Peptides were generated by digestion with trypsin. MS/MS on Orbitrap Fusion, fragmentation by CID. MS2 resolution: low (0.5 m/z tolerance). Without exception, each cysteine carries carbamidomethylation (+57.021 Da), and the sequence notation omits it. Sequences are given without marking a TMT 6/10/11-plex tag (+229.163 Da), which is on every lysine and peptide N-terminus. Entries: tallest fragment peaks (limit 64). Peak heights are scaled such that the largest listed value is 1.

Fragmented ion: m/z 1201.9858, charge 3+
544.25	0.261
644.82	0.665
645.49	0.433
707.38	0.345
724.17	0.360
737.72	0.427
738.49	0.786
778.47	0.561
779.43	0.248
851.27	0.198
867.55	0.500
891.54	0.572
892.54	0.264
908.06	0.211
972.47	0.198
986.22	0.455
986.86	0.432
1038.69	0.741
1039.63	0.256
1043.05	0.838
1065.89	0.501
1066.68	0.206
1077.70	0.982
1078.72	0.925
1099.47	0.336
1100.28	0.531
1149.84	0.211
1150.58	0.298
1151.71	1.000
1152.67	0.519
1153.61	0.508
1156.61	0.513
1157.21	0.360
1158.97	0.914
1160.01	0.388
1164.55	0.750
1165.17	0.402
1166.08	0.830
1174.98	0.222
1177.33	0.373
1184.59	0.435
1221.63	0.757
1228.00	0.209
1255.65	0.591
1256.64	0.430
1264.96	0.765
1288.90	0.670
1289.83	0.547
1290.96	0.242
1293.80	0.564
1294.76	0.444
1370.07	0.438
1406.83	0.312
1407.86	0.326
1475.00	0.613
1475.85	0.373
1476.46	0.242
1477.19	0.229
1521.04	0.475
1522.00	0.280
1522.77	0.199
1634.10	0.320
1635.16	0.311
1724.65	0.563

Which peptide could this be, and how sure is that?
* GSAVYAIFLHWPENGVLNLESPITTSTTK (99%)

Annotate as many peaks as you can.
867.55	y6
1077.70	y8 +PI
1293.80	y10 +ES
1406.83	y11 +L
1521.04	y12 +N
1634.10	y13 +L
1065.89	y18++
1158.97	y19++ +W
544.25	b4
707.38	b5 +Y
778.47	b6 +A
891.54	b7 +I
1038.69	b8 +F
1151.71	b9 +L
1288.90	b10 +H
1475.00	b11 +W
851.27	b13++ +PE
908.06	b14++ +N
986.22	b16++ +GV
1043.05	b17++ +L
1156.61	b19++ +NL
1149.84	y19-H2O++
779.43	b6 M+1
892.54	b7 M+1
1039.63	b8 M+1
1152.67	b9 M+1
1289.83	b10 M+1
1294.76	y10 M+1
1407.86	y11 M+1
1475.85	b11 M+1
1522.00	y12 M+1
1635.16	y13 M+1

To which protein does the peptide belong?
Tissue alpha-L-fucosidase (FUCA1, P04066), residues 392 to 420.